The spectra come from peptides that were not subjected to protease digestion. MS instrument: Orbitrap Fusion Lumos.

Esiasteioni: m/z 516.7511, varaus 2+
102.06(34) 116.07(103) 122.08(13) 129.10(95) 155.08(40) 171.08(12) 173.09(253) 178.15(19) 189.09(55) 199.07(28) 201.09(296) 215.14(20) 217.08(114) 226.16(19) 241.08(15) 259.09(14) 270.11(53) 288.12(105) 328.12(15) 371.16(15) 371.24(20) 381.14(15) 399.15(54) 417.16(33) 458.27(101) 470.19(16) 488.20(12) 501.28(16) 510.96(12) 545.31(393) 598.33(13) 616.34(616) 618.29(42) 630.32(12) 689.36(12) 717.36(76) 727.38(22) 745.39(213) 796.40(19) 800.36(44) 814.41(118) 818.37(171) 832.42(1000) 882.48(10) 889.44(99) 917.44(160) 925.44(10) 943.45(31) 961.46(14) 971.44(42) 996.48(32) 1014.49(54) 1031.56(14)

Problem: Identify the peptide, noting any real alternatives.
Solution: AESEASSRVP [firm]

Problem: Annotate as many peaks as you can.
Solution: 102.06 is E immonium, 116.07 is y(1), 173.09 is a(2), 189.09 is int. ES-CO, 199.07 is int. ES-H2O, 201.09 is b(2), 215.14 is y(2), 217.08 is int. ES, 270.11 is b(3)-H2O, 288.12 is b(3), 371.24 is y(3), 399.15 is b(4)-H2O, 417.16 is b(4), 458.27 is y(4), 470.19 is b(5)-H2O, 488.20 is b(5), 545.31 is y(5), 598.33 is y(6)-H2O, 616.34 is y(6), 727.38 is y(7)-H2O, 745.39 is y(7), 800.36 is b(8)-H2O, 814.41 is y(8)-H2O, 818.37 is b(8), 832.42 is y(8), 889.44 is a(9), 917.44 is b(9), 943.45 is y(9)-H2O, 961.46 is y(9)

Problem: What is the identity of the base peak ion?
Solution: m/z: 832.42 | Ion: y(8) | Description: the last 8 residues (SEASSRVP), charge 1+

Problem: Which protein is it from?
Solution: PHD and RING finger domain-containing protein 1 (PHRF1, Q9P1Y6), residues 729 to 738.

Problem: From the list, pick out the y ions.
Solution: y1, y2, y3, y4, y5, y6, y7, y8 and y9.

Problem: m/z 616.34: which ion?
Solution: Ion: y(6). m/z: 616.34. Corresponds to the last 6 residues (ASSRVP), charge 1+.